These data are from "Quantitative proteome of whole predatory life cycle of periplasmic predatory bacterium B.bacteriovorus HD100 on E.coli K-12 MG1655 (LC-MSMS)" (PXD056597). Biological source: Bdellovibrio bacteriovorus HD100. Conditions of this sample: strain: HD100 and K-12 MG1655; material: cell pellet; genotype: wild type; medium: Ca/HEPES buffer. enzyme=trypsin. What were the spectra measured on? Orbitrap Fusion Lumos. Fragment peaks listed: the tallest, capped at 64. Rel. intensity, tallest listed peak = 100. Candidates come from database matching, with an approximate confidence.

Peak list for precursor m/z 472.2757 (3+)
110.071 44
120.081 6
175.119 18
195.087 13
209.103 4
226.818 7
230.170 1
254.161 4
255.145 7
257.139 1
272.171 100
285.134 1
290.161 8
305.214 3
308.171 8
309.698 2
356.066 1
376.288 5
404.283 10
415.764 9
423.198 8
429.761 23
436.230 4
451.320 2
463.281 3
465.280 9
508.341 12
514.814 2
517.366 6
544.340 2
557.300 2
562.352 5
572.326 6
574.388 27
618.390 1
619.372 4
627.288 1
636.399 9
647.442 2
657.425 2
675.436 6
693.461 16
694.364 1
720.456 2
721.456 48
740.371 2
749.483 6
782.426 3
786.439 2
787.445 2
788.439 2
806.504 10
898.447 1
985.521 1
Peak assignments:
m/z 175.119: y1 +R
m/z 272.171: y2 +P
m/z 557.300: y5 +AVD
m/z 694.364: y6 +H
m/z 898.447: y8 +GF
m/z 404.283: b1 +(+304.21)-V
m/z 517.366: b2 +L
m/z 574.388: b3 +G
m/z 721.456: b4 +F
m/z 429.761: b5^2 +H
m/z 465.280: b6^2 +A
m/z 514.814: b7^2 +V
m/z 572.326: b8^2 +D
m/z 254.161: y2-H2O
m/z 255.145: y2-NH3
m/z 376.288: a1
m/z 693.461: a4
m/z 209.103: internal HA
m/z 257.139: internal FH-CO
m/z 285.134: internal FH
m/z 308.171: internal HAV
m/z 423.198: internal HAVD
m/z 110.071: imm H
m/z 120.081: imm F
m/z 305.214: cleaved tag
Leading candidate: (+304.21)-VLGFHAVDPR
Confidence: near certain, 99%
Calculated monoisotopic mass: 1413.8053 Da; Precursor mass error: -0.0 ppm; Intensity explained: 74%; Bonds covered: 9 of 9; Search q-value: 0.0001; Taxon: Bdellovibrio bacteriovorus; Measured neutral mass: 1413.805 Da; Order not fixed by the main ion series: none